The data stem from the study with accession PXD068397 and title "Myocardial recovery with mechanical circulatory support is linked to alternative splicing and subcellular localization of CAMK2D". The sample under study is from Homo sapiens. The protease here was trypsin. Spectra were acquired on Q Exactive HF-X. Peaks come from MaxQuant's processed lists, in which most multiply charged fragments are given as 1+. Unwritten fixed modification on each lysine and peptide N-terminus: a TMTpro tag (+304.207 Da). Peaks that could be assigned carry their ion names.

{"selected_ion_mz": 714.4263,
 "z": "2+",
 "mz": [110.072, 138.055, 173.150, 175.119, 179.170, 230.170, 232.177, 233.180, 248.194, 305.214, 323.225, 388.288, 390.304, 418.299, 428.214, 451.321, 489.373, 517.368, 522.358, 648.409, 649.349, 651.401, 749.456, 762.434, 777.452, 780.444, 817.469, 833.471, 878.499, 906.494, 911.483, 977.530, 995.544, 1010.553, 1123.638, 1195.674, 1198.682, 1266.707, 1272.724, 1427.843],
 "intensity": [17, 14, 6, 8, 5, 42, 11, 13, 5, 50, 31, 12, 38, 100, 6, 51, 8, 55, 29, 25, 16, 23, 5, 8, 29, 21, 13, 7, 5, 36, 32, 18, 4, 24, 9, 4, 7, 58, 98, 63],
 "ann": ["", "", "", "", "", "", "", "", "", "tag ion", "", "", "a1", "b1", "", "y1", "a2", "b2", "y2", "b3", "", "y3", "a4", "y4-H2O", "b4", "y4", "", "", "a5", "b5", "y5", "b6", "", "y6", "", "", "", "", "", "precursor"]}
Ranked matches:
1. LVMEEAK | 99%
Modifications: only the fixed ones | Monoisotopic mass: 1426.8351 Da | Precursor mass error: +2.1 ppm | Intensity explained: 62% | Protein: Cardiomyopathy-associated protein 5 (CMYA5, Q8N3K9) | Residues: 2327-2333 | Organism: Homo sapiens | Order taken from the database: none